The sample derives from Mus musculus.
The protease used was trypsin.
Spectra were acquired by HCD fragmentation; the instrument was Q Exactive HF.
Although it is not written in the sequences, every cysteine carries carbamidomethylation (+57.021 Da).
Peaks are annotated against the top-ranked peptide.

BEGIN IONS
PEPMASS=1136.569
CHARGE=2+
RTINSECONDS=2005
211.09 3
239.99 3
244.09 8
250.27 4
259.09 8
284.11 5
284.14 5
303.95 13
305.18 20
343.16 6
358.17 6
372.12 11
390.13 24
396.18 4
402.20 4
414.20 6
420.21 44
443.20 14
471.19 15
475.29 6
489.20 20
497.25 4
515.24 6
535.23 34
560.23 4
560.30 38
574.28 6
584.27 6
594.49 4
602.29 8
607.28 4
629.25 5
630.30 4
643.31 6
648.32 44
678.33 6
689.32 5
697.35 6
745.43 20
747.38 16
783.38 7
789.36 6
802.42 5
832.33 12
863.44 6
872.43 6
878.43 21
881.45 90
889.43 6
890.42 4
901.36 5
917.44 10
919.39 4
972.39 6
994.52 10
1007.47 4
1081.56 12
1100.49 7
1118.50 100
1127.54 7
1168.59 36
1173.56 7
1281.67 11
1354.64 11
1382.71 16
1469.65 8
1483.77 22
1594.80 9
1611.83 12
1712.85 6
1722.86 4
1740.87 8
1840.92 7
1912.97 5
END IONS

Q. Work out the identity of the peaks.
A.
244.09,b3-H2O
343.16,b4-H2O
358.17,internal TQQ
414.20,b5-H2O
515.24,b6-H2O
560.30,y6
607.28,internal PSHPST
643.31,b7-H2O
697.35,y7
863.44,y9-H2O
881.45,y9
890.42,b9
994.52,y10
1081.56,y11
1168.59,y12
1173.56,b12-H2O
1281.67,y13
1382.71,y14
1483.77,y15
1594.80,y16-NH3
1611.83,y16
1712.85,b17
1722.86,y17-NH3
1840.92,y18

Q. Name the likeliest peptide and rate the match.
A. SSSVATQQTTLSSIPSHPSTAGK (90%)

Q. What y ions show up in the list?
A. y6, y7, y9, y10, y11, y12, y13, y14, y15, y16 and y18.

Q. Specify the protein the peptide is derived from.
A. Nebulin (Neb, A0A571BF58), residues 7445 to 7467 (shared; other genes: 1).

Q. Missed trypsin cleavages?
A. Zero missed sites.

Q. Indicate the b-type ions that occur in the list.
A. b9 and b17.